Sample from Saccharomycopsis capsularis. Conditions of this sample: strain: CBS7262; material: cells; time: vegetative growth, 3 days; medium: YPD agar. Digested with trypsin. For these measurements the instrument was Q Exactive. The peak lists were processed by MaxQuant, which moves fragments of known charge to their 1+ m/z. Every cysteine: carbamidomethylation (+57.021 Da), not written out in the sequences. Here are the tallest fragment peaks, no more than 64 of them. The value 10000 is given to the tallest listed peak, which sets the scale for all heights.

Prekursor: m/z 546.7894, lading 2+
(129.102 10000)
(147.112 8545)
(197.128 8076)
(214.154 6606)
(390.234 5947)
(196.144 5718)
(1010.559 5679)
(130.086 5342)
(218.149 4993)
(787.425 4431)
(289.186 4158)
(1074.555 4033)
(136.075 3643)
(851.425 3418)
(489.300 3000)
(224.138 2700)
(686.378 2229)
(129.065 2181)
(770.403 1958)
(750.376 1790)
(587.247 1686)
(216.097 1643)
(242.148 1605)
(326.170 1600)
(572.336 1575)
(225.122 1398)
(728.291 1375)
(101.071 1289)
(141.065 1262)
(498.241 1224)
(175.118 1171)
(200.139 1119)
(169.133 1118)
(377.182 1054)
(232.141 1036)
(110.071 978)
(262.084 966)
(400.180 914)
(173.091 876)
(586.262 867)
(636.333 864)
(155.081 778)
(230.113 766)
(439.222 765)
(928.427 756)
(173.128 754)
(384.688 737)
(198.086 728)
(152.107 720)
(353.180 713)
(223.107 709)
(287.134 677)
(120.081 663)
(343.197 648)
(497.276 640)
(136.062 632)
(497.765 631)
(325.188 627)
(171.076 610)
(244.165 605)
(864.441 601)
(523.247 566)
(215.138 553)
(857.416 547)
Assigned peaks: 147.112 (y1), 218.149 (y2), 289.186 (y3), 390.234 (y4), 489.300 (y5), 636.333 (y6), 750.376 (y7), 851.425 (y8), 242.148 (b2), 343.197 (b3), 129.102 (y1-H2O), 130.086 (y1-NH3), 200.139 (y2-H2O), 572.336 (y6-CH4SO), 686.378 (y7-CH4SO), 787.425 (y8-CH4SO), 224.138 (b2-H2O), 225.122 (b2-NH3), 325.188 (b3-H2O), 326.170 (b3-NH3), 439.222 (b4-H2O), 586.262 (b5-H2O), 587.247 (b5-NH3), 857.416 (b8-H2O), 101.071 (a1), 214.154 (a2), 155.081 (internal TA-H2O), 173.091 (internal TA), 197.128 (internal LT-H2O), 198.086 (internal TN-H2O), 215.138 (internal LT), 216.097 (internal TN), 262.084 (internal NM(ox))
Sequence: QLTNM(ox)VTAAK
P(correct): 99%
Close rivals: nothing close
Chemical formula: C45H81N13O16S; Calculated monoisotopic mass: 1091.5645 Da; Explained intensity: 67%; Backbone bonds with an ion: 8 of 9